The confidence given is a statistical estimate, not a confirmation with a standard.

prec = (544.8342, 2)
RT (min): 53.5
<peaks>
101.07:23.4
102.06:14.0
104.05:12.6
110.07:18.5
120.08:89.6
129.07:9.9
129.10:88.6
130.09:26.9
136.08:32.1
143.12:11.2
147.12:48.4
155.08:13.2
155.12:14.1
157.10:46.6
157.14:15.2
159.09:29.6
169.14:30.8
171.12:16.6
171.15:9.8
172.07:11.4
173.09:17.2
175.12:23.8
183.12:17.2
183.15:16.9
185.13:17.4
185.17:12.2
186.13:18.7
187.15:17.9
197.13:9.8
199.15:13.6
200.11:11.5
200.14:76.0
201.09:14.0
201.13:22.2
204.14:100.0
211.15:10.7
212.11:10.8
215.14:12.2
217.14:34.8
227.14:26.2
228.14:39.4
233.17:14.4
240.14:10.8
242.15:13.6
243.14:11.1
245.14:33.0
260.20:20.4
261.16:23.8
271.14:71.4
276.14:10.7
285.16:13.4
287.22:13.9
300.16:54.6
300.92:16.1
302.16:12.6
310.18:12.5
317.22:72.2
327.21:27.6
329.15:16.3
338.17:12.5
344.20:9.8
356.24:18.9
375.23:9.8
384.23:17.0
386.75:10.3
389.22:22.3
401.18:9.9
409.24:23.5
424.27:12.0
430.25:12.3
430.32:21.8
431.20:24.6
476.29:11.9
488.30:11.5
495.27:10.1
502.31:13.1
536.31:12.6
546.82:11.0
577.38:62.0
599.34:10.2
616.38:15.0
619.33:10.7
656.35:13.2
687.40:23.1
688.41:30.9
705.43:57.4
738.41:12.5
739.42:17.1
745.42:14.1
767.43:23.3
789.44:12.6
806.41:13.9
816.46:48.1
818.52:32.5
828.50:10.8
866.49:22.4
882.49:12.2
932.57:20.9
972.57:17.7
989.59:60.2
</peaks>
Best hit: VGNLQFIIGK
P(correct): 99%
Next best: none in contention
Mods: none
Elemental formula: C51H85N13O13
Calculated monoisotopic mass: 1087.6390 Da
Explained intensity: 38%
Cleavages seen: 8 of 9
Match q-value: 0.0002
From protein: Large ribosomal subunit protein uL1 (rplA, A0A1D2KCY2)
Protein positions: 168-177
Taxon: Brochothrix thermosphacta
Residues whose order the peaks leave open: F6-I7
Matched peaks: y1 at 147.12 | y2 at 204.14 | y3 at 317.22 | y5 at 577.38 | y7 at 818.52 | y8 at 932.57 | y9 at 989.59 | b2 at 157.10 | b3 at 271.14 | b4 at 384.23 | y1-NH3 at 130.09 | y2-H2O at 186.13 | y6-NH3 at 688.41 | y9-NH3 at 972.57 | b5-NH3 at 495.27 | a2 at 129.10 | internal GNL at 285.16 | internal LQF at 389.22 | internal LQFI at 502.31 | Q immonium at 101.07 | F immonium at 120.08

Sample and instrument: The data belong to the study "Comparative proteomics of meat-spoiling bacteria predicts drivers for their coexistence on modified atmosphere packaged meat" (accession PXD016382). The sample: material: bacterial cells; medium: meat simulation medium; time: exponential growth phase. Enzymatic digestion was performed using trypsin. Instrument: Q Exactive HF-X; fragmentation: HCD.